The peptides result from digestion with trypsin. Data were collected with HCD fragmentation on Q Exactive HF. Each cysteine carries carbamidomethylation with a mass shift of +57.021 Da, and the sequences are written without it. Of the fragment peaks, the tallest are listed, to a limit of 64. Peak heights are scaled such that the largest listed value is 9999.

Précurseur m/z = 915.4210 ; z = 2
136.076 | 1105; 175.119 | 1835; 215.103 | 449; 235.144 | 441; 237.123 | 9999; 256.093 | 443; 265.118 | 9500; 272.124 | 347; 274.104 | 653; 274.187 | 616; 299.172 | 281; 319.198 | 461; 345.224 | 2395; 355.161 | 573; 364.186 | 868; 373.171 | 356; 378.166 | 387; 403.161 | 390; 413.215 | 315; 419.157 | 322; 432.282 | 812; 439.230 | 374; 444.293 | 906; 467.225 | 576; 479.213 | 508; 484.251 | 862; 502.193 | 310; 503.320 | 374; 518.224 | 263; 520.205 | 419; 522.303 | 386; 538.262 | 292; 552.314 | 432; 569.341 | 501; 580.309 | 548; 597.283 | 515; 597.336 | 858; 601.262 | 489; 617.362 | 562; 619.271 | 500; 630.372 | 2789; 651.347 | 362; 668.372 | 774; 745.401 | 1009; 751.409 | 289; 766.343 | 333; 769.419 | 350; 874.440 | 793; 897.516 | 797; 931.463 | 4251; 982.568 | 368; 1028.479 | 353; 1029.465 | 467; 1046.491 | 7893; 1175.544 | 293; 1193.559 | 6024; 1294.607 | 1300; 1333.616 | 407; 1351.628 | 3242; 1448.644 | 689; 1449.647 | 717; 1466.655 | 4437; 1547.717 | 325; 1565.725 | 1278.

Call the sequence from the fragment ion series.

Charge 2+ and m/z 915.4210 put the neutral mass of the precursor at 1828.827 Da.

y ladder from the C-terminus, baseline water + proton = 19.018:
y1 175.119: +156.101 = R
y2 274.187: +99.068 = V
y3 345.224: +71.037 = A
y4 444.293: +99.069 = V
y5 630.372: +186.079 = W
y6 745.401: +115.029 = D
y7 874.440: +129.039 = E
y8 931.463: +57.023 = G
y9 1046.491: +115.028 = maybe D
y10 1193.559: +147.068 = F
y11 1294.607: +101.048 = T
y12 1351.628: +57.021 = G
y13 1466.655: +115.027 = D
y14 1565.725: +99.070 = V
MH+ minus the last y ion: 264.11 = a gap (could be T + Y, in either order)

Here is the b series, read from the N-terminus and starting from a proton (1.007):
b2 265.118: +264.111 = a gap (could be T + Y, in either order)
b3 364.186: +99.068 = V
b4 479.213: +115.027 = D

The steps fix [264.111]VDGTF[115.028]GEDWVAVR, where a mass stands for residues that they leave open.

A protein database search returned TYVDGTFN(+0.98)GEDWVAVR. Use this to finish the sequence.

264.111 Da is TY, whose residues add up to 264.111.
115.028 Da is N(+0.98), whose residues add up to 115.027.
Total: 1828.827 Da calculated, 1828.827 Da from the precursor.

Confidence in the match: 99%
Ions assigned:
136.08: Imm-Y
175.12: y1+
215.10: int(VD)
237.12: a2+
256.09: int(DGT-H2O)
265.12: b2+
272.12: int(VDG)
274.10: int(DGT)
274.19: y2+
345.22: y3+
364.19: b3+
373.17: int(VDGT)
378.17: int(YVD)
444.29: y4+
479.21: b4+
518.22: b5-H2O+
597.28: y10++
619.27: b6-H2O+
630.37: y5+
745.40: y6+
766.34: b7-H2O+
874.44: y7+
931.46: y8+
1028.48: y9-H2O+
1029.47: y9-NH3+
1046.49: y9+
1175.54: y10-H2O+
1193.56: y10+
1294.61: y11+
1333.62: y12-H2O+
1351.63: y12+
1448.64: y13-H2O+
1449.65: y13-H2O+ M+1
1466.66: y13+
1547.72: y14-H2O+
1565.73: y14+